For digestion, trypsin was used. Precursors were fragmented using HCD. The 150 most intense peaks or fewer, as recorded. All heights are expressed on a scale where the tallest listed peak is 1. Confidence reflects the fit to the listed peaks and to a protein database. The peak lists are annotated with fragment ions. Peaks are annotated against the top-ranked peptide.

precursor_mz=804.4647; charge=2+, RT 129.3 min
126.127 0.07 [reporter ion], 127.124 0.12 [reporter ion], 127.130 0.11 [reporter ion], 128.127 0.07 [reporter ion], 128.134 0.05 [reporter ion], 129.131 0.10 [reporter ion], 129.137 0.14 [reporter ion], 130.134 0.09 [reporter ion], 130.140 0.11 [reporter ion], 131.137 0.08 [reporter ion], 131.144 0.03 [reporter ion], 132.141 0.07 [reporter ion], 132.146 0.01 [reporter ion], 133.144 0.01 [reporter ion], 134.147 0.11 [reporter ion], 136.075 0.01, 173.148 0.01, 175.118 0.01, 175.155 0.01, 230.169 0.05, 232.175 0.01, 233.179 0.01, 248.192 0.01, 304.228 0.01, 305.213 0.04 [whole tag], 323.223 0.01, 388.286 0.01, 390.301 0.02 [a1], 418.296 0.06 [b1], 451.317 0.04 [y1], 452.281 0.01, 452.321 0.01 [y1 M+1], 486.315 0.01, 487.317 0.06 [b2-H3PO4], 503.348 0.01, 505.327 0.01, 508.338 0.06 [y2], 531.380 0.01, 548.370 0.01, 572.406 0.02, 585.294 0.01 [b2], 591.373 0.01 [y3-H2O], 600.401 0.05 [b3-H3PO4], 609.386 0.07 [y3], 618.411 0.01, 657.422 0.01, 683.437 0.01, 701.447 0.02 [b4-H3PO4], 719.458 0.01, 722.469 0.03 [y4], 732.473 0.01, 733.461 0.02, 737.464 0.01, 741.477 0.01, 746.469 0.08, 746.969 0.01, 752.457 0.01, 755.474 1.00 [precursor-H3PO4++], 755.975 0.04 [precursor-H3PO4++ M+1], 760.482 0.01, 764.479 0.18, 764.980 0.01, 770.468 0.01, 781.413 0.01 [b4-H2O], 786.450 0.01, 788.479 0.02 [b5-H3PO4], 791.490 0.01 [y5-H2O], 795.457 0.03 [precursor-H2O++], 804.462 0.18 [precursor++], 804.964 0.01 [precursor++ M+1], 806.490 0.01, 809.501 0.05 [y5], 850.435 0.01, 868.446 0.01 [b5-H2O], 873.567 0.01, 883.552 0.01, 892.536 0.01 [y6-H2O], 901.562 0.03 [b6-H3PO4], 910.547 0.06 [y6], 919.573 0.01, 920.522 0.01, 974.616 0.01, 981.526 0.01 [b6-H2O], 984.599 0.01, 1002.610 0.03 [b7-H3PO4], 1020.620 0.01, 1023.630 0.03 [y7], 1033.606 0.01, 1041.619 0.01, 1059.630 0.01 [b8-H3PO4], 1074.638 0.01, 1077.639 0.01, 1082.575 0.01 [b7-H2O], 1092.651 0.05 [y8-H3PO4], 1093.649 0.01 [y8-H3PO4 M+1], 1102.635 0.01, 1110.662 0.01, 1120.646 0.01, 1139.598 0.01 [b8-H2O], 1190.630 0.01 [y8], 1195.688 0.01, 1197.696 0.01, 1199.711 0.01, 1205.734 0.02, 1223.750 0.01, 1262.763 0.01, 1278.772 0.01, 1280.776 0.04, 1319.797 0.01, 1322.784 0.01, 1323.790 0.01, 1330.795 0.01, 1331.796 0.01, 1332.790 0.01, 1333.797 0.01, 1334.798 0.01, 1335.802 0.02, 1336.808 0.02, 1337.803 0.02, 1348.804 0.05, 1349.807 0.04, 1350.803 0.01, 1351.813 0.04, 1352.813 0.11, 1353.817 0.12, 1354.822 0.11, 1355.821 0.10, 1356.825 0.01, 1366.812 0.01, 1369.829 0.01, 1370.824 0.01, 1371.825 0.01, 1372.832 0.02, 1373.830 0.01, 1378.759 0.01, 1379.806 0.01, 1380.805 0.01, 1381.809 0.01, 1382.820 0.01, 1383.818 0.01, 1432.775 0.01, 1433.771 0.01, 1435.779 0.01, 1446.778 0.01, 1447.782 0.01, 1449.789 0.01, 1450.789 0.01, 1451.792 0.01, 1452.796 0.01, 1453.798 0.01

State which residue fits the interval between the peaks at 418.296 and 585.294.
Measured gap 166.998 versus residue mass 166.998: a match to serine (S) with phosphorylation.

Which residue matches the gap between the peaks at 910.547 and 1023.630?
It works out to 113.083, which fits leucine or isoleucine (L/I) (residue mass 113.084).

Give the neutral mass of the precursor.
1606.915 Da, i.e. (m/z − 1.00728) × 2.

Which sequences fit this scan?
[+304.2071]-LS[+79.9663]ITSLTGK[+304.2071]
Confidence: 99%

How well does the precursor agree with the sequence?
The expected m/z is 804.4669, making the error -2.7 ppm.